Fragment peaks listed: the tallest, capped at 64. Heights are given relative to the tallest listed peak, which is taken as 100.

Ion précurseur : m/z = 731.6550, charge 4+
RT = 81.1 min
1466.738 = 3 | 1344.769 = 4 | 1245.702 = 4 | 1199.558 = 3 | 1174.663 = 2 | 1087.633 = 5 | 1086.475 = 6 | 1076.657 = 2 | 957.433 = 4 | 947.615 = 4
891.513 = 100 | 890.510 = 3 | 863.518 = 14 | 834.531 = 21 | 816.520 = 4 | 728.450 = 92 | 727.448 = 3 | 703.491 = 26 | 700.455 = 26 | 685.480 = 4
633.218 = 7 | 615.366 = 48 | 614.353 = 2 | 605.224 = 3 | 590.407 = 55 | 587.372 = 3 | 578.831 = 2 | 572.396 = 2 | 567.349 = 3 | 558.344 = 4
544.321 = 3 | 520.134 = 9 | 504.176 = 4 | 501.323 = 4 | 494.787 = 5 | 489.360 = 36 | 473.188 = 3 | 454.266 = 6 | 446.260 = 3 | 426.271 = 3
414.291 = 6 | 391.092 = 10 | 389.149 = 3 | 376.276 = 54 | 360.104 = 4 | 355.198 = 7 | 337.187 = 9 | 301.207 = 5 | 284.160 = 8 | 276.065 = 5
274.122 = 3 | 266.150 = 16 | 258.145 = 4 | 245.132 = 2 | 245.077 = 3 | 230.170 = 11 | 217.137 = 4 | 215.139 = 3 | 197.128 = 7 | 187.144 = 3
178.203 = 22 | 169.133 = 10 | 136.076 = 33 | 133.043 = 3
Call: (+229.16)-ALSGGLYPVSAVLC(+57.02)DDEIMLTIK(+229.16), 0.99
PTMs: a TMT 6/10/11-plex tag on the N-terminus, carbamidomethylation on C14 and a TMT 6/10/11-plex tag on K23
Calculated mass: 2922.5852 Da
Mass error: +1.9 ppm
Backbone bonds with an ion: 19 of 22
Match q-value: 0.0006
Ion assignments: 891.513 b7; 728.450 b6; 590.407 y3; 376.276 y1; 615.366 b5; 489.360 y2; 136.076 Imm-Y; 703.491 y4; 700.455 a6; 834.531 y5; 266.150 int PVS-H2O; 863.518 a7; 230.170 whole tag; 391.092 int C(+57.02)DD; 169.133 int PV-CO; 520.134 int C(+57.02)DDE; 284.160 int PVS; 355.198 int PVSA; 197.128 int PV; 414.291 b2; 454.266 int PVSAV; 301.207 b1; 1087.633 b9; 276.065 int C(+57.02)D; 504.176 int LC(+57.02)DD; 558.344 b4; 501.323 b3; 816.520 y5-H2O; 258.145 int LSG; 217.137 int IM-CO; 685.480 y4-H2O; 947.615 y6; 1344.769 b12; 360.104 int DDE; 1245.702 b11; 567.349 int PVSAVL; 274.122 int LC(+57.02); 187.144 int LT-CO; 245.077 int DE; 473.188 int DDEI; 587.372 a5; 389.149 int LC(+57.02)D; 1466.738 y10; 215.139 int LT; 133.043 Imm-C(cam); 1076.657 y7; 572.396 y3-H2O; 1174.663 b10; 245.132 int IM

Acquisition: The analysed material came from Mus musculus. Sample details: run type: fraction series; material: liver; genotype: Hlcs floxed; time: 24 h fasted; tmt mix: eGFP-injected control and iCre-injected Hlcs liver knockout; fraction: 10. Peptides were produced with trypsin as the protease. Note that the data were acquired on Orbitrap Fusion Lumos with HCD fragmentation.